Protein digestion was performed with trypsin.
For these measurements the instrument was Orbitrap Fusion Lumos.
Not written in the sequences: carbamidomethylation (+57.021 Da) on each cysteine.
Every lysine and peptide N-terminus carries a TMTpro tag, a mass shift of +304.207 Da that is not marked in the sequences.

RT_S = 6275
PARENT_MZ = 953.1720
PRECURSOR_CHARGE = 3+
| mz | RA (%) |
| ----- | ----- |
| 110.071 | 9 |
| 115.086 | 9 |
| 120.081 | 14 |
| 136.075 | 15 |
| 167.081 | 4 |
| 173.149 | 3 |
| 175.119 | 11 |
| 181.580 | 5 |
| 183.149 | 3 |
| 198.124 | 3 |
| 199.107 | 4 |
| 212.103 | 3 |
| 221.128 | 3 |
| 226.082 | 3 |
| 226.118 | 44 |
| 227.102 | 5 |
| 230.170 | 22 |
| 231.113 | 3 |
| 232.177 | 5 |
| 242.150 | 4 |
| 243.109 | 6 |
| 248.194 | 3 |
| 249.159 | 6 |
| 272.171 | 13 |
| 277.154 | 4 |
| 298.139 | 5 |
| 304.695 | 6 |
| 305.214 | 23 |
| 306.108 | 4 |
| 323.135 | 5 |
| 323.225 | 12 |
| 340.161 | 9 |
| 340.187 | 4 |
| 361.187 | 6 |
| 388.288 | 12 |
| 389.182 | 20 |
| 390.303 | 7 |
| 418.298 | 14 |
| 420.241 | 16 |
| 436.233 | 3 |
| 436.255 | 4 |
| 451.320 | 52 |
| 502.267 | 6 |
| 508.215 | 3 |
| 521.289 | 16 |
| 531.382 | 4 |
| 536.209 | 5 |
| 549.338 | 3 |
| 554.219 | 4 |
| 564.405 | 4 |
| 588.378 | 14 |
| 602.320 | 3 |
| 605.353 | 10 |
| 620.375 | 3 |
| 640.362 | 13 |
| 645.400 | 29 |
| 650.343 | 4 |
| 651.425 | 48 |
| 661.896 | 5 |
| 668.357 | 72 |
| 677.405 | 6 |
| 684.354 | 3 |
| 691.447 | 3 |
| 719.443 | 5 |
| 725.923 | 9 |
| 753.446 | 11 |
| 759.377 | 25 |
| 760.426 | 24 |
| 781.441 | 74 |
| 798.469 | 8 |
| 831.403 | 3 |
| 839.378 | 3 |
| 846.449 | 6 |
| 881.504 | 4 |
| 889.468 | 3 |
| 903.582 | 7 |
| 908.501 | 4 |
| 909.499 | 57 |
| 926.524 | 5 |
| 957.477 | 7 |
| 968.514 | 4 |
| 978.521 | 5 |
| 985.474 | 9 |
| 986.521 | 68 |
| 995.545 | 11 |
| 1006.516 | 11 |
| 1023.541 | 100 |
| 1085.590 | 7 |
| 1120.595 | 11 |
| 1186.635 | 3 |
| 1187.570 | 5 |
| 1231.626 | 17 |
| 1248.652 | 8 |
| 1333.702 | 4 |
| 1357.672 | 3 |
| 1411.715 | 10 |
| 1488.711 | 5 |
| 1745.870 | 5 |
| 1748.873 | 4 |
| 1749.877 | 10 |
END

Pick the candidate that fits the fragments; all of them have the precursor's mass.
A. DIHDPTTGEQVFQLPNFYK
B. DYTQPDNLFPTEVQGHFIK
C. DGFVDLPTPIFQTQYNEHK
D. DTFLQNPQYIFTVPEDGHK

The answer is D.

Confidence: secure, 99%
Fragment assignments: immonium H at 110.071, immonium F at 120.081, immonium Y at 136.075, int(PQ-CO) at 198.124, int(PE-CO) at 199.107, int(NP) at 212.103, int(PQ) at 226.118, int(PE) at 227.102, int(LQ) at 242.150, int(QN) at 243.109, int(YI-CO) at 249.159, int(YI) at 277.154, cleaved tag at 305.214, int(QNP) at 340.161, int(PQY) at 389.182, b1 at 420.241, y5-H2O^2 at 436.233, y1 at 451.320, int(PQYI) at 502.267, b2 at 521.289, int(PEDGH) at 536.209, y2 at 588.378, a3 at 640.362, y3 at 645.400, b3-H2O at 650.343, b3 at 668.357, a4 at 753.446, y4 at 760.426, b4 at 781.441, a5 at 881.504, y5 at 889.468, b5 at 909.499, y6-H2O at 968.514, y6 at 986.521, a6 at 995.545, b6-NH3 at 1006.516, b6 at 1023.541, y7 at 1085.590, b7 at 1120.595, y8 at 1186.635, b8-NH3 at 1231.626, b8 at 1248.652, y9 at 1333.702, b9 at 1411.715